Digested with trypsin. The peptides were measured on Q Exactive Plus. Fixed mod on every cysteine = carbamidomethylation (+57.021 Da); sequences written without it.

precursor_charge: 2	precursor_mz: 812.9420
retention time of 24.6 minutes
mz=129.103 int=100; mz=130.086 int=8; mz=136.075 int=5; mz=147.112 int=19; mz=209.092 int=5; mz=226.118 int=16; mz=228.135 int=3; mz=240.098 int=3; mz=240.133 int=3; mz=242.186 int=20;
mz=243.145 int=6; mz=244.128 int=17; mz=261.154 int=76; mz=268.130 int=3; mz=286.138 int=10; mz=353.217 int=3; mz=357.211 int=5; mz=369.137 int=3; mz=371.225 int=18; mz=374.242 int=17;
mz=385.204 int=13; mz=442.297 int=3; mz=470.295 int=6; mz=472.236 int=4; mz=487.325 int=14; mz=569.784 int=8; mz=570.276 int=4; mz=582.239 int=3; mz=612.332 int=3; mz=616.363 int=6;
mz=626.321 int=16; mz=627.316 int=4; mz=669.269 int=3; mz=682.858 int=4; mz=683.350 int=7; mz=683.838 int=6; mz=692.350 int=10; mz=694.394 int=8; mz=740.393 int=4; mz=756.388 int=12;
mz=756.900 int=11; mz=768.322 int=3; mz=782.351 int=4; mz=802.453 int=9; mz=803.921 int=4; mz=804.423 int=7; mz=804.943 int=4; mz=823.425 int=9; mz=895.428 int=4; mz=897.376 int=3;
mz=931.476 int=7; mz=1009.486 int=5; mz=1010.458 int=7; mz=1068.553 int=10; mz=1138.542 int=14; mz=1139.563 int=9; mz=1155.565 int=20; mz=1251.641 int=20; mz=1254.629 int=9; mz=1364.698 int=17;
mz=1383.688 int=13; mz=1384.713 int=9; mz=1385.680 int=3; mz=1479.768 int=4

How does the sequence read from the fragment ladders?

The precursor ion at m/z 812.9420 carries charge 2+, so its neutral mass is 1623.869 Da.

y series, reading in from the C-terminus, initial value water plus a proton (19.018):
y1 147.112: +128.094 = K
y2 261.154: +114.042 = N
y3 374.242: +113.088 = L/I
y4 487.325: +113.083 = L/I
y5 616.363: +129.038 = E
y6 802.453: +186.090 = W
y7 931.476: +129.023 = E
y8 1068.553: +137.077 = H
y9 1155.565: +87.012 = S
y10 1254.629: +99.064 = V
y11 1383.688: +129.059 = E
From the last y ion to the whole peptide (MH+): 241.19 = possibly K + L/I (order not shown)

b ladder from the N-terminus, baseline proton = 1.007:
b2 242.186: +241.179 = possibly K + L/I (order not shown)
b3 371.225: +129.039 = E
b4 470.295: +99.070 = V
b6 694.394: +224.099 = possibly H + S (order not shown)
b7 823.425: +129.031 = E
b9 1138.542: +315.117 = possibly E + W (order not shown)
b10 1251.641: +113.099 = L/I
From the final b ion to the full peptide (MH+, water subtracted): 355.23 = an unread stretch

Sequence with mass gaps: <241.179>EVSHEWELLNK. Mass does not tell L from I, so L stands for either.

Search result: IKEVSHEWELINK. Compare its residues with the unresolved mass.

241.179: IK, 241.179 by calculation
Calculated mass 1623.862 Da; observed 1623.869 Da.

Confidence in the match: firm
What each peak is: [(129.103, "y1-H2O"), (130.086, "y1-NH3"), (147.112, "y1"), (228.135, "internal IN"), (242.186, "b2"), (243.145, "y2-H2O"), (244.128, "y2-NH3"), (261.154, "y2"), (353.217, "b3-H2O"), (357.211, "y3-NH3"), (371.225, "b3"), (374.242, "y3"), (442.297, "a4"), (470.295, "b4"), (487.325, "y4"), (569.784, "b9++"), (616.363, "y5"), (626.321, "b10++"), (682.858, "b11++"), (683.350, "y11-H2O++"), (683.838, "y11-NH3++"), (692.350, "y11++"), (694.394, "b6"), (756.388, "y12++"), (802.453, "y6"), (803.921, "precursor-H2O++"), (804.423, "precursor-NH3++"), (823.425, "b7"), (931.476, "y7"), (1068.553, "y8"), (1138.542, "b9"), (1155.565, "y9"), (1251.641, "b10"), (1254.629, "y10"), (1364.698, "b11"), (1383.688, "y11")]